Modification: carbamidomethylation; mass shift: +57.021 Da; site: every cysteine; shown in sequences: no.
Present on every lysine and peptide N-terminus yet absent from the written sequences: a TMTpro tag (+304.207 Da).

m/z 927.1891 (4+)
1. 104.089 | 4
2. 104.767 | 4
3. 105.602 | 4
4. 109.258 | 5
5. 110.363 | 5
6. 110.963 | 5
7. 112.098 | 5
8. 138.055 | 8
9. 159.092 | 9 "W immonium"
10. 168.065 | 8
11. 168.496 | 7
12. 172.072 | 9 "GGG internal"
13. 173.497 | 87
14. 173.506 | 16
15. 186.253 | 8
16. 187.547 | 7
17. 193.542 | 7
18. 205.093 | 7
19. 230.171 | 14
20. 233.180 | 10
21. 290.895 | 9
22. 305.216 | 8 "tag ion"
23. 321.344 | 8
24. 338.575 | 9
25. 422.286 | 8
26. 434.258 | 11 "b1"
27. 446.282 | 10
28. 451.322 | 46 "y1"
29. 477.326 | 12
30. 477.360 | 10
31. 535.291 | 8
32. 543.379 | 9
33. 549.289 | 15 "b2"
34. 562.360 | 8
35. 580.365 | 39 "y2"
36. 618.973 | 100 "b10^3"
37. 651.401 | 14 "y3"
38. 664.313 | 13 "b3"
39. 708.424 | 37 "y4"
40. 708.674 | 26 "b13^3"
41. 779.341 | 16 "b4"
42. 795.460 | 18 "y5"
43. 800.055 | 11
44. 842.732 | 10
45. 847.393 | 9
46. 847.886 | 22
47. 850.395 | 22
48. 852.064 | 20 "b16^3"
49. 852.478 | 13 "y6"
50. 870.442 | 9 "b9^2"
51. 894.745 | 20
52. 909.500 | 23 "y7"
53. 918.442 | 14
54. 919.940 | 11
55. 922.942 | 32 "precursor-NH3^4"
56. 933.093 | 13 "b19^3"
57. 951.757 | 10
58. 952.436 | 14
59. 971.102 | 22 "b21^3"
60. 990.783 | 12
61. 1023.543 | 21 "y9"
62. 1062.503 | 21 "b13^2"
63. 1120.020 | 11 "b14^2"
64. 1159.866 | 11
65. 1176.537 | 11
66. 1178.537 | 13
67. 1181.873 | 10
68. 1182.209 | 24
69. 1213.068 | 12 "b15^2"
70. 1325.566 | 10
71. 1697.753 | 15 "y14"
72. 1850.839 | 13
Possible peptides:
1. EDDDNEKREDPGDN(+0.98)WEEGGGGSGAEK: 75%
2. EDDDNEKREDPGDNWEEGGGGSGAEK at M+1: 20%
Source protein: Protein CDV3 (Cdv3, Q4VAA2)

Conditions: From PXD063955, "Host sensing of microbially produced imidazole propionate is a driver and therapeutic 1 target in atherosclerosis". This one is from Mus musculus. The protease used was trypsin. Recorded with HCD fragmentation (instrument: Orbitrap Fusion).